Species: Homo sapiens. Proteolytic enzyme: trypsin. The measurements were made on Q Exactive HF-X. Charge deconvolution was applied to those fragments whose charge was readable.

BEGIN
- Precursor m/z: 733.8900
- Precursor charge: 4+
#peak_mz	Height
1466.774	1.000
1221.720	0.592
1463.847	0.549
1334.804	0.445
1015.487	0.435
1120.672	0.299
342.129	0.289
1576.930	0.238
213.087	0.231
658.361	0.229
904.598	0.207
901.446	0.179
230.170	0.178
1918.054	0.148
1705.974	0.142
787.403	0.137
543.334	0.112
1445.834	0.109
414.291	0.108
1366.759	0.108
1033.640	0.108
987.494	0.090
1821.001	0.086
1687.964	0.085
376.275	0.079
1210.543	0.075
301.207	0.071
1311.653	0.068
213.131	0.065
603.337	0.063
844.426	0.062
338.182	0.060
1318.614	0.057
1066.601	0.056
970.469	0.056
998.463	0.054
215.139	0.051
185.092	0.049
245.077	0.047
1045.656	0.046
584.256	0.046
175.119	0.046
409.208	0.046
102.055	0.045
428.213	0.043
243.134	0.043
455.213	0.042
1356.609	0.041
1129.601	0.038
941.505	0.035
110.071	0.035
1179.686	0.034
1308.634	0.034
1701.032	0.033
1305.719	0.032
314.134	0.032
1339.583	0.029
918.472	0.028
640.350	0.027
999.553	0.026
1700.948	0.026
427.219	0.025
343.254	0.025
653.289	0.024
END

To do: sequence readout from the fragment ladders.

The precursor appears at m/z 733.8900 with charge 4+; its neutral mass is 2931.531 Da.

y ladder (C-terminus first), start = water + proton (19.018):
y1 376.275: +357.257 = K(+229.16)
y ion 904.598: +528.323 = an unresolved gap
y ion 1033.640: +129.042 = E
y ion 1120.672: +87.032 = S
y ion 1221.720: +101.048 = T
y ion 1334.804: +113.084 = L/I
y ion 1463.847: +129.043 = E
y ion 1576.930: +113.083 = L/I
y ion 1705.974: +129.044 = E
y ion 1821.001: +115.027 = D
y ion 1918.054: +97.053 = P
Gap from the last y ion to MH+: 1014.48 = an unresolved gap

b ladder from the N-terminus, baseline proton = 1.007:
b1 301.207: +300.200 = A with the terminal +229.16
b2 414.291: +113.084 = L/I
b3 543.334: +129.043 = E
b4 658.361: +115.027 = D
b5 787.403: +129.042 = E
b6 844.426: +57.023 = G
b7 901.446: +57.020 = G
b8 1015.487: +114.041 = N
b ion 1356.609: +341.122 = an unresolved gap

Combined: [+229.1629]-ALEDEGGNPDELELTSE[528.323]K[+229.1629]. These steps give only the mass of each gap. Read L as L or I.

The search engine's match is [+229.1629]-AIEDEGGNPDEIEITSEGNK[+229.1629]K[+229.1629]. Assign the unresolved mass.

528.323 = GNK[+229.1629] (calculated 528.322)
The peptide's calculated mass is 2931.528 Da.

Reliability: secure, 99%
Fragment ions:
ion	m/z
imm. E	102.055
PD-28 internal	185.092
PD internal	213.087
IT internal	215.139
whole tag	230.170
IE internal	243.134
ED internal	245.077
b1	301.207
PDE internal	342.129
y1	376.275
b2	414.291
PDEI internal	455.213
b3	543.334
PDEIE internal	584.256
b4-18	640.350
b4	658.361
b5	787.403
b6	844.426
b7	901.446
y4	904.598
a8	987.494
b8-17	998.463
b8	1015.487
y5	1033.640
y6	1120.672
b10-17	1210.543
y7	1221.720
y8	1334.804
b11-17	1339.583
b11	1356.609
y9-18	1445.834
y9	1463.847
precursor(2+)	1466.774
y10	1576.930
y11-18	1687.964
y11	1705.974
y12	1821.001
y13	1918.054